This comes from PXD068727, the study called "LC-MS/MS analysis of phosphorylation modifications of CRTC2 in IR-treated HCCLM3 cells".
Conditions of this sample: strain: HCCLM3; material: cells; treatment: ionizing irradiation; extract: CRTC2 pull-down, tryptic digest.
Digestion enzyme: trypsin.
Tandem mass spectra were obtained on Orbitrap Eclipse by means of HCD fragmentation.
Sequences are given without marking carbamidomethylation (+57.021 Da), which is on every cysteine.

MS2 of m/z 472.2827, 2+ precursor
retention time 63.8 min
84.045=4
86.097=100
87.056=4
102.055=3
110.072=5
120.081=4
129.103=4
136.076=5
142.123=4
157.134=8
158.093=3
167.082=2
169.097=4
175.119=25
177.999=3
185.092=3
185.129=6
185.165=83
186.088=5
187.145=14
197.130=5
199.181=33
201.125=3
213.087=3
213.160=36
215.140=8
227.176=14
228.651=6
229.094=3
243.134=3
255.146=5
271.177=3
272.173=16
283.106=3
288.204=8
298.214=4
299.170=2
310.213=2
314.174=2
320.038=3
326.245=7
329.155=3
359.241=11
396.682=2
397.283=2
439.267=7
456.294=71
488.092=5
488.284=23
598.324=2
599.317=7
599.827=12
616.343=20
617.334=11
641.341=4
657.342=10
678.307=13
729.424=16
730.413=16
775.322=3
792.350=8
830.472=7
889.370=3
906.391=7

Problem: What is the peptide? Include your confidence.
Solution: LTIQEALR
Chance of being right: 99%
Lower-ranked matches: none

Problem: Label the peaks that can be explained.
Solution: {"86.097": "immonium L/I", "175.119": "y1", "488.284": "y4", "616.343": "y5", "729.424": "y6", "187.145": "a2", "359.241": "y3", "215.140": "b2", "288.204": "y2", "599.317": "y5-NH3", "830.472": "y7", "197.130": "b2-H2O", "84.045": "immonium E-H2O", "102.055": "immonium E", "158.093": "y1-NH3", "271.177": "y2-NH3", "314.174": "int EAL", "310.213": "b3-H2O"}

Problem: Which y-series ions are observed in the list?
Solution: y1, y2, y3, y4, y5, y6 and y7.

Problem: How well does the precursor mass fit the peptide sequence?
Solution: The deviation from the calculated m/z of 472.2822 is +1.1 ppm.